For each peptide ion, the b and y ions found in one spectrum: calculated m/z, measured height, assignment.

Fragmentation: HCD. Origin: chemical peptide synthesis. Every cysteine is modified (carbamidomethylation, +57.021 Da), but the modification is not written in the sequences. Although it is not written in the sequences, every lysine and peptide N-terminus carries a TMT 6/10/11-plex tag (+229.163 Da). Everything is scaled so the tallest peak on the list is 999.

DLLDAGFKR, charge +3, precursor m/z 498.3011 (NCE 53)
175.119 = 420 <y(1)>
266.692 = 10 <y(2)^2>
345.197 = 999 <b(1)>
404.256 = 100 <y(5)^2>
458.281 = 420 <b(2)>
571.365 = 100 <b(3)>
686.392 = 230 <b(4)>
757.429 = 30 <b(5)>
807.504 = 20 <y(5)>
814.451 = 30 <b(6)>

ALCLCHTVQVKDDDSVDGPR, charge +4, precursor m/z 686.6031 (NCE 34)
175.119 = 110 <y(1)>
301.207 = 40 <b(1)>
329.193 = 999 <y(3)>
414.291 = 110 <b(2)>
492.751 = 190 <b(6)^2>
543.289 = 220 <y(5)>
574.322 = 290 <b(3)>
590.337 = 30 <b(11)^3>
628.679 = 20 <b(12)^3>
630.321 = 210 <y(6)>
656.839 = 30 <b(9)^2>
666.833 = 80 <y(10)^2>
706.373 = 100 <b(10)^2>
716.367 = 120 <y(11)^2>
745.348 = 80 <y(7)>
780.397 = 220 <y(12)^2>
805.740 = 30 <b(17)^3>
829.931 = 300 <y(13)^2>
847.437 = 350 <b(5)>
860.374 = 110 <y(8)>
880.455 = 360 <y(14)^2>
948.984 = 90 <y(15)^2>
1332.659 = 30 <y(10)>

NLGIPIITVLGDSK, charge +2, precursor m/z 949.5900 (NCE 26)
344.213 = 80 <b(1)>
376.276 = 40 <y(1)>
457.297 = 140 <b(2)>
463.308 = 380 <y(2)>
514.319 = 130 <b(3)>
578.335 = 20 <y(3)>
627.403 = 999 <b(4)>
635.356 = 100 <y(4)>
724.456 = 10 <b(5)>
748.440 = 80 <y(5)>
837.540 = 70 <b(6)>
847.509 = 40 <y(6)>
1051.671 = 30 <b(8)>
1061.640 = 70 <y(8)>
1150.740 = 30 <b(9)>
1174.724 = 10 <y(9)>
1263.824 = 50 <b(10)>
1271.777 = 719 <y(10)>
1384.861 = 20 <y(11)>
1435.872 = 150 <b(12)>
1441.883 = 80 <y(12)>
1522.904 = 10 <b(13)>